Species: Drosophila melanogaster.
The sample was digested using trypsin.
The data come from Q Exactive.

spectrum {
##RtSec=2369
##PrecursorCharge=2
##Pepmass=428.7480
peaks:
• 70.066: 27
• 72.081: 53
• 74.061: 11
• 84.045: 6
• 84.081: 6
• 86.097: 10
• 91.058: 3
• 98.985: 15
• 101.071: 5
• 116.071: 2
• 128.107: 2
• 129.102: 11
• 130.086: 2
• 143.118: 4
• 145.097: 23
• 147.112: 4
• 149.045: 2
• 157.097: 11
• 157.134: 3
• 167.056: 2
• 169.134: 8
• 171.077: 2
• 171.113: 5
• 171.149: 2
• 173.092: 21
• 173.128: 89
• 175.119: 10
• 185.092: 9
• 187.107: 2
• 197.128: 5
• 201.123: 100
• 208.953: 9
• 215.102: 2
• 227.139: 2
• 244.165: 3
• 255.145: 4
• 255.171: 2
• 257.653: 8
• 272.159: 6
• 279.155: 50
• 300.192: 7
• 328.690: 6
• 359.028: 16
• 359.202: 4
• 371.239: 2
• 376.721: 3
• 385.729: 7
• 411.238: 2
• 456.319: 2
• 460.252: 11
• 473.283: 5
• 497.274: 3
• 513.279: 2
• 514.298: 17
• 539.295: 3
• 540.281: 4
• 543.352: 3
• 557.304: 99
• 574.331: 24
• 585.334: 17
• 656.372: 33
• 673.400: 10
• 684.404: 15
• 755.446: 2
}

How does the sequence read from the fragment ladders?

The precursor's neutral mass is 855.481 Da, given m/z 428.7480 and charge 2+.

y ladder as read from the C-terminus, with water plus a proton (19.018) as the base:
y1 175.119: +156.101 = R
y3 359.202: +184.083 = maybe P + S; order not shown
y4 460.252: +101.050 = T
y5 557.304: +97.052 = P
y6 656.372: +99.068 = V
y7 755.446: +99.074 = V
Taking the last y ion from MH+ leaves 101.04 = T

b ladder as read from the N-terminus, with a proton (1.007) as the base:
b2 201.123: +200.116 = maybe L/I + S, or T + V; order not shown
b3 300.192: +99.069 = V

Putting the steps together: TVVPT{184.083}R. This is not a full sequence.

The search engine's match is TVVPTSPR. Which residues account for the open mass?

- SP: calculated 184.085, observed 184.083
Whole peptide: calculated 855.481 Da, measured 855.481.

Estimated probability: 99%
Identified fragments: y1+ at 175.119, y3+ at 359.202, y4+ at 460.252, y5+ at 557.304, y5++ at 279.155, y6+ at 656.372, y6++ at 328.690, y7+ at 755.446, b2+ at 201.123, b3+ at 300.192, y2-NH3+ at 255.145, y5-H2O+ at 539.295, y5-NH3+ at 540.281, a1+ at 74.061, a2+ at 173.128, int(SP-CO) at 157.097, int(VP-CO) at 169.134, int(SP) at 185.092, int(VP) at 197.128, imm P at 70.066, imm V at 72.081